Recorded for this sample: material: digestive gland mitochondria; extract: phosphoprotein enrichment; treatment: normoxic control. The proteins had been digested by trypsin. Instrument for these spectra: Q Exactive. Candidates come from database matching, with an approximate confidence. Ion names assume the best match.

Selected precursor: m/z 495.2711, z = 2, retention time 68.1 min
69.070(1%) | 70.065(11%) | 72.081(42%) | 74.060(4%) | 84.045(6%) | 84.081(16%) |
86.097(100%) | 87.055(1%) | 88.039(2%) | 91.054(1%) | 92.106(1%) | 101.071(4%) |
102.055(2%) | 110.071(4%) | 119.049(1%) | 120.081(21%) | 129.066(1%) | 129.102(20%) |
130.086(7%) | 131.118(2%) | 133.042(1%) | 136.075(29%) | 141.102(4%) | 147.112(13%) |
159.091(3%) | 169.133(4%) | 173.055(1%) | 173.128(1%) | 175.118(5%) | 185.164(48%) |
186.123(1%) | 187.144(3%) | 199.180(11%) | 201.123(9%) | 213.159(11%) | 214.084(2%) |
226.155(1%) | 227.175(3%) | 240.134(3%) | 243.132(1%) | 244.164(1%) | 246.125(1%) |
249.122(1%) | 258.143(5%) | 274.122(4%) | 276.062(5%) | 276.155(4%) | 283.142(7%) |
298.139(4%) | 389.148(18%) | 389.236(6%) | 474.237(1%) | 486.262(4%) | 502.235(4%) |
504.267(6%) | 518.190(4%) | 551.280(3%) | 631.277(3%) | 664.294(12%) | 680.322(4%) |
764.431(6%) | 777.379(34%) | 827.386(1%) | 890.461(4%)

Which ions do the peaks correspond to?
72.081 [immonium V] | 84.045 [immonium E-18] | 84.081 [immonium K-17] | 86.097 [immonium L/I] | 88.039 [immonium D] | 102.055 [immonium E] | 129.102 [y1-18] | 130.086 [y1-17] | 133.042 [immonium C(cam)] | 147.112 [y1] | 185.164 [a2] | 199.180 [internal IL-28] | 213.159 [b2] | 227.175 [internal IL] | 243.132 [internal LE] | 246.125 [internal LC[+57.0215]-28] | 258.143 [y2-18] | 274.122 [internal LC[+57.0215]] | 276.062 [internal C[+57.0215]D] | 276.155 [y2] | 389.148 [internal LC[+57.0215]D] | 389.236 [y3] | 486.262 [p-18^2] | 502.235 [internal ILC[+57.0215]D] | 504.267 [y4] | 518.190 [internal C[+57.0215]DLE] | 664.294 [y5] | 777.379 [y6] | 890.461 [y7]

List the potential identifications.
VILC[+57.0215]DLEK - 0.98

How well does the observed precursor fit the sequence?
The computed m/z is 495.2704; the error is therefore +1.3 ppm.

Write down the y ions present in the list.
y1, y2, y3, y4, y5, y6 and y7.

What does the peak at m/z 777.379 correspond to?
The peak at m/z 777.379 is the ion y6, which here means the last 6 residues (LCDLEK), charge 1+.

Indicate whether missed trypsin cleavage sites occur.
None present.